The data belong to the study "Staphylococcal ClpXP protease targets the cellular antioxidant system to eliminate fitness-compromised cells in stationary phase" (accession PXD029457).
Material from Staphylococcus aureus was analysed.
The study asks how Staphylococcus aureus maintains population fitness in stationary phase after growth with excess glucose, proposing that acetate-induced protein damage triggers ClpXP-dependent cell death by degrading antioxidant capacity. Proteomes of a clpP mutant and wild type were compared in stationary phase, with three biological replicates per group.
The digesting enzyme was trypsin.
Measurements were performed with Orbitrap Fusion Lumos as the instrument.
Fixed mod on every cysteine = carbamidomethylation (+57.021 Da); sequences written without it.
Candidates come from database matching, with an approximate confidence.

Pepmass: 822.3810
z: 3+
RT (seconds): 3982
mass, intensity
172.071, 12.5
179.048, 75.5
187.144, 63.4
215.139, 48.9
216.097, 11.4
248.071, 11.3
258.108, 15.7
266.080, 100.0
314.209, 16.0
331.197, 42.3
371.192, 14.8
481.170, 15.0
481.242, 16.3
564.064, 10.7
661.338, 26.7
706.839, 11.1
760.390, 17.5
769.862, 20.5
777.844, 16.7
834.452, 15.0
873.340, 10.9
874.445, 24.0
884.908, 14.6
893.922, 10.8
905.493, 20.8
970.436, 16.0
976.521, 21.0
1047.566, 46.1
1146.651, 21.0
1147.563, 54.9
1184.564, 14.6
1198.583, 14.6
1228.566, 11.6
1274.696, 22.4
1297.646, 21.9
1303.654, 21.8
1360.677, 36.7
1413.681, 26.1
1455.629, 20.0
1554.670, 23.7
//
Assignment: TIVFNTNHQELDGSETVVSGASC
Confidence in the match: 0.90
Mods: only the fixed ones
Elemental formula: C102H161N29O40S
Precursor error: +1.4 ppm
Share of listed intensity explained: 46%
Backbone bonds with an ion: 9 of 22
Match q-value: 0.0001
Residues the ladder does not order: T1-I2, F4-E10, G13-T16, S19-A21
Fragment ions:
179.048	y1
187.144	a2
215.139	b2
216.097	internal-NT
248.071	y2-H2O
258.108	internal-QE
266.080	y2
314.209	b3
371.192	internal-QEL
481.170	y5
706.839	b12++
769.862	b14-H2O++
884.908	b16-H2O++
893.922	b16++
1184.564	b10
1297.646	b11